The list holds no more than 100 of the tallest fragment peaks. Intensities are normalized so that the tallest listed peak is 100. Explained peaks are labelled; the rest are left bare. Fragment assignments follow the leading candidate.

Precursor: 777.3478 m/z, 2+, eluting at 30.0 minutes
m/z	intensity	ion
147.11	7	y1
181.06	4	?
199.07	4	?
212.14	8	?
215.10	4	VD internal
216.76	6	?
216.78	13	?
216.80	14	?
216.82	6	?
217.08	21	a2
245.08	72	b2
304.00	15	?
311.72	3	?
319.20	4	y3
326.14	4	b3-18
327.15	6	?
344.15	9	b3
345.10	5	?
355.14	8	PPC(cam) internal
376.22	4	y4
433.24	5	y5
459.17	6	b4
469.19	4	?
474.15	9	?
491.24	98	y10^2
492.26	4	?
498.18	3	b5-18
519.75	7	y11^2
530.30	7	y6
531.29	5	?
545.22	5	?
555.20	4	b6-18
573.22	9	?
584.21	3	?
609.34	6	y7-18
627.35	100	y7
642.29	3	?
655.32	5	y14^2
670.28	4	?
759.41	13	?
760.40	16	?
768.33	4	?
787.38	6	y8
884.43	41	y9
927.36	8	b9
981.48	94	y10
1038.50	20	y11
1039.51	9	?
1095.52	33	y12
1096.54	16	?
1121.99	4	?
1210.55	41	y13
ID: DEVDGGPPC(cam)PPGGTAK
Conf.: 99%
Modifications: carbamidomethylation on C9 | Formula: C64H100N18O25S | Calculated mass: 1552.6828 Da | Precursor error: -1.1 ppm | Matched intensity: 76% | Bond coverage: 13 of 15 | From protein: Cell cycle control protein 50A (TMEM30A, Q17QL5) | Observed mass: 1552.681 Da | Order taken from the database: D1-E2, T14-A15

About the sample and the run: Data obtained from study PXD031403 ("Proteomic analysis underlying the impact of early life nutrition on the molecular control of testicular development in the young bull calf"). Species sampled: Bos taurus. Proteolysis was carried out with trypsin. Measured on Q Exactive (HCD).